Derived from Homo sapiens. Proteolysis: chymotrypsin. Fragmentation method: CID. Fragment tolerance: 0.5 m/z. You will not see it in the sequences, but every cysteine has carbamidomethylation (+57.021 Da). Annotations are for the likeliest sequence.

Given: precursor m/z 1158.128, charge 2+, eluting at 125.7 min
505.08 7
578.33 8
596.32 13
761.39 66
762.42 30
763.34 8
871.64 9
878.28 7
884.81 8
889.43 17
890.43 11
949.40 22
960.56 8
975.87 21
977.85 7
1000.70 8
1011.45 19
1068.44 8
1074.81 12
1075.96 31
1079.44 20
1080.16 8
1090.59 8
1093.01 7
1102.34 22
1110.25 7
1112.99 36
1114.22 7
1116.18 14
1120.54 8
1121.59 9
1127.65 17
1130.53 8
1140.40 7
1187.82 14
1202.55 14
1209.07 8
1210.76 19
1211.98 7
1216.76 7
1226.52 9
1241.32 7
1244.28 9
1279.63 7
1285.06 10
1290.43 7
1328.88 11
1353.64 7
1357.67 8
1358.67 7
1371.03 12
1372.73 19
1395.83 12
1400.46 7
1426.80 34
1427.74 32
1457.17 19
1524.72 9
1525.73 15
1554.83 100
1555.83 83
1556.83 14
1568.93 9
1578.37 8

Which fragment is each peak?
761.39 y7
762.42 y7 13C
889.43 y8
890.43 y8 13C
1075.96 b21^2
1202.55 y11
1426.80 b14
1427.74 y13
1524.72 y14
1554.83 b15
1555.83 b15 13C

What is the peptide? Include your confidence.
SAPVVSIHPPQLTVQPGQLAEF
Match probability: 0.99

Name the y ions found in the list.
y7, y8, y11, y13 and y14.

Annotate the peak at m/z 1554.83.
The annotation at m/z 1554.83 is b15, which stands for the first 15 residues (SAPVVSIHPPQLTVQ), charge 1+.